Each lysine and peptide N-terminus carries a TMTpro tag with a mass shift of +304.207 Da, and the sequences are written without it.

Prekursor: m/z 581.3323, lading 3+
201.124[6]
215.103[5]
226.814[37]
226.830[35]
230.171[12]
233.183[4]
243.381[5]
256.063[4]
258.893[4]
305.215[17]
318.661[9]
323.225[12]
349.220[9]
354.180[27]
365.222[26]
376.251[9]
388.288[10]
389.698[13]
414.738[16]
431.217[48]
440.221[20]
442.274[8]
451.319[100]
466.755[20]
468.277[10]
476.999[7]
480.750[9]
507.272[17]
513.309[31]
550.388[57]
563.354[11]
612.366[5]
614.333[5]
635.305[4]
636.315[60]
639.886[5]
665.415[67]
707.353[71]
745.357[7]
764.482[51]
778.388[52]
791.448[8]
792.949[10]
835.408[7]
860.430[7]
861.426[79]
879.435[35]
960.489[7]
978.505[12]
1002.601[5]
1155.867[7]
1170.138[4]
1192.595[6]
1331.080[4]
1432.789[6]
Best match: SDEAATVVDVK (confident)
Modified residues: only the fixed ones
Elemental formula: C63[13C]14H130N14[15N]4O26
Precursor mass error: -0.2 ppm
Backbone bonds with an ion: 9 of 10
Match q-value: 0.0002
Protein: Large ribosomal subunit protein bL21 (rplU, Q6MGS3)
Organism: Bdellovibrio bacteriovorus
Observed mass: 1740.975 Da
Identified fragments: 451.319 is y1 +K | 550.388 is y2 +V | 665.415 is y3 +D | 764.482 is y4 +V | 507.272 is b2 +SD | 636.315 is b3 +E | 707.353 is b4 +A | 778.388 is b5 +A | 879.435 is b6 +T | 978.505 is b7 +V | 1192.595 is b9 +VD | 861.426 is b6-18 | 960.489 is b7-18 | 201.124 is TV internal | 215.103 is VD internal | 305.215 is intact tag

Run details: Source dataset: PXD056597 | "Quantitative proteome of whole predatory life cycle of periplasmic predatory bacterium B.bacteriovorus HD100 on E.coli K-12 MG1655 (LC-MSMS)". The specimen is from Bdellovibrio bacteriovorus HD100. Conditions of this sample: strain: HD100 and K-12 MG1655; material: cell pellet; genotype: wild type; medium: Ca/HEPES buffer. The peptides come from proteins digested with trypsin. MS used: Orbitrap Fusion Lumos.